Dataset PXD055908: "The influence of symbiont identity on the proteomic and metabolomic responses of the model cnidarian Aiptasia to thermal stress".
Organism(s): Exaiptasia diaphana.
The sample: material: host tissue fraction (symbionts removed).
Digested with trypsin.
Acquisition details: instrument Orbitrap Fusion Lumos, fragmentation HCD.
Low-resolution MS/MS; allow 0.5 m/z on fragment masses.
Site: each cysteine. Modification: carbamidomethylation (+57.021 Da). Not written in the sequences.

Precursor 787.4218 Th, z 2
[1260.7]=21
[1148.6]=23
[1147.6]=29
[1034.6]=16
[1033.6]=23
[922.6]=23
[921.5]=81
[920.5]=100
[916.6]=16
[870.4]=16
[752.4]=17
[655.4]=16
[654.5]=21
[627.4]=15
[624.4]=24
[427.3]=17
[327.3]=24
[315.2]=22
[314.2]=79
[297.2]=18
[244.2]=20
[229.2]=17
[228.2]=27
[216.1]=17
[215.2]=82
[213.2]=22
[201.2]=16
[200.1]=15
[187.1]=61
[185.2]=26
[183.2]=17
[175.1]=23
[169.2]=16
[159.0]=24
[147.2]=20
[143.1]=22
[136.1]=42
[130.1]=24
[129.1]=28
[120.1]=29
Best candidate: DVVINLPAQSGWFK (confidence 99%)
Mods: none
Molecular formula: C74H112N18O20
Calculated mass: 1572.8300 Da
Intensity explained: 55%
Bonds covered: 8 of 13
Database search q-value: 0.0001
Stretches of unproven order: D1-V2, P7-A8, S10-F13
Peaks accounted for: immonium F (120.1); y1-H2O (129.1); y1 (147.2); immonium W (159.0); a2 (187.1); b2 (215.2); b3-NH3 (297.2); b3 (314.2); b4 (427.3); y5 (624.4); b6 (654.5); y6 (752.4); y8 (920.5); y9 (1033.6); y9 isotope (1034.6); y10 (1147.6); y10 isotope (1148.6); y11 (1260.7)